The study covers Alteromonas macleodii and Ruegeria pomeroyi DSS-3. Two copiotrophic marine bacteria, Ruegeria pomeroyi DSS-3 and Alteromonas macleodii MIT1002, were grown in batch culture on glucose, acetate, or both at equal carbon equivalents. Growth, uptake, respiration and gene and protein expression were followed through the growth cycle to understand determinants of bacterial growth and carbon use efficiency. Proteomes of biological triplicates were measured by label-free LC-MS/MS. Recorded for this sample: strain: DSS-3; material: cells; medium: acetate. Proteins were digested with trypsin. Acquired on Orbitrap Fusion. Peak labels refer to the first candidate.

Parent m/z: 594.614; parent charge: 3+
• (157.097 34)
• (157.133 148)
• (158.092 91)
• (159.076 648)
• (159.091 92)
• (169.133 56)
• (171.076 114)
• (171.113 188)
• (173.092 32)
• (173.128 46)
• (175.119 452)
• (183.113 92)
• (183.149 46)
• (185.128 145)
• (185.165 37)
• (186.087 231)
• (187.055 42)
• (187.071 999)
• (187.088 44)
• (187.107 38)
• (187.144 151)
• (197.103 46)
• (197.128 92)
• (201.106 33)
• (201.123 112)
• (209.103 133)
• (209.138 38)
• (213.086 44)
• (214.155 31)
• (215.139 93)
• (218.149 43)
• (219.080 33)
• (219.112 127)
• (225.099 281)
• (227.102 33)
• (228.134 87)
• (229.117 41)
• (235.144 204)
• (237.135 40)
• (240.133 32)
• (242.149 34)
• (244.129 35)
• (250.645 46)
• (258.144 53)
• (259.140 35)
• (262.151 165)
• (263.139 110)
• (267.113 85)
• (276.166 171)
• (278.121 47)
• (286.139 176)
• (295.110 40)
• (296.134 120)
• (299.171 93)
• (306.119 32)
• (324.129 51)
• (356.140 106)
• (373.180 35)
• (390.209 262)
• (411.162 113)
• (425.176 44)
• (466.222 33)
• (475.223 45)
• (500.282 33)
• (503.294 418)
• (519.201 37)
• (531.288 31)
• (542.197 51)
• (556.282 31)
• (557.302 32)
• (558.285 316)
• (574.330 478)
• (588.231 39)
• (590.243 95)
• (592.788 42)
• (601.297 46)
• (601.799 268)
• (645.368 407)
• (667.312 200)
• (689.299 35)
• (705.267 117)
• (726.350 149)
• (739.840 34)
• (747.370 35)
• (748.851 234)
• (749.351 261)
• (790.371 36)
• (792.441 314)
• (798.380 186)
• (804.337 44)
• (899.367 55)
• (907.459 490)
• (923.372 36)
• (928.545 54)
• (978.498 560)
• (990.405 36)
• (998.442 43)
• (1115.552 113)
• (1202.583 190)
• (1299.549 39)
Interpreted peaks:
175.119  y1
276.166  y2
390.209  y3
503.294  y4
574.330  y5
645.368  y6
792.441  y7
907.459  y8
978.498  y9
1115.552  y10
558.285  y10(2+)
1202.583  y11
601.799  y11(2+)
667.312  y12(2+)
748.851  y13(2+)
798.380  y14(2+)
187.071  b2
286.139  b3
804.337  b7
990.405  b9
158.092  y1-NH3
259.140  y2-NH3
373.180  y3-NH3
557.302  y5-NH3
592.788  y11-H2O(2+)
739.840  y13-H2O(2+)
159.076  a2
258.144  a3
157.133  AL-CO internal
185.128  AL internal
197.103  SH-CO internal
201.123  EV-CO internal
209.103  HA internal
219.080  MS internal
219.112  FA internal
225.099  SH internal
228.134  LN internal
229.117  EV internal
235.144  VY-CO internal
263.139  VY internal
267.113  YM-CO internal
295.110  YM internal
296.134  SHA internal
299.171  ALN internal
324.129  HAD internal
356.140  MSH internal
411.162  SHAD internal
519.201  YMSH internal
749.351  y13(2+) isotope
Candidate sequences: {"GEVYMSHADFAALNTR": "very high"}
Chemical formula: C77H116N22O25S | Share of listed intensity explained: 76% | Cleavages seen: 14 of 15 | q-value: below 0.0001 | Source protein: DNA ligase (ligA, Q5LST6) | Protein's organism: Ruegeria pomeroyi